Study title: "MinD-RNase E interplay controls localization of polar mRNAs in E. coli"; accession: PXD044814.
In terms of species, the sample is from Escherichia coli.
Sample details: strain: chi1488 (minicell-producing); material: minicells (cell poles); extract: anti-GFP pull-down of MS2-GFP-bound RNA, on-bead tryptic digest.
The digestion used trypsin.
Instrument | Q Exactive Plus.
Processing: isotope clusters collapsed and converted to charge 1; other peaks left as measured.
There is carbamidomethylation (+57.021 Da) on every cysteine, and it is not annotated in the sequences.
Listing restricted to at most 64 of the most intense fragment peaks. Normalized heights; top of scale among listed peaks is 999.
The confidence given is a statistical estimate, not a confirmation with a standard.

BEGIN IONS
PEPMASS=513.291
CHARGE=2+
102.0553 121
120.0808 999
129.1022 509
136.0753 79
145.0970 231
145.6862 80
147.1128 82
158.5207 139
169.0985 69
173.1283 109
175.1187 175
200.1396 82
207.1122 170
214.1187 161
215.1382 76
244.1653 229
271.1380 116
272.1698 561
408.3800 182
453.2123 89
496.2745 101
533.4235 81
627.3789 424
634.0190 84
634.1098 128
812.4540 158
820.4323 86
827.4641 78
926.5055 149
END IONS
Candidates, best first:
1. VNGQLIEPR 0.99
Modifications: none | Formula: C44H76N14O14 | Intensity explained: 34% | Bonds covered: 6 of 8 | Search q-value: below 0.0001 | From protein: Dual-specificity RNA pseudouridine synthase RluF (rluF, Q8X4L9) | Residues: 54-62 | Taxon: Escherichia coli
Matched peaks: y1 175.1187; y2 272.1698; y5 627.3789; y7 812.4540; y8 926.5055; b2 214.1187; b3 271.1380; imm E 102.0553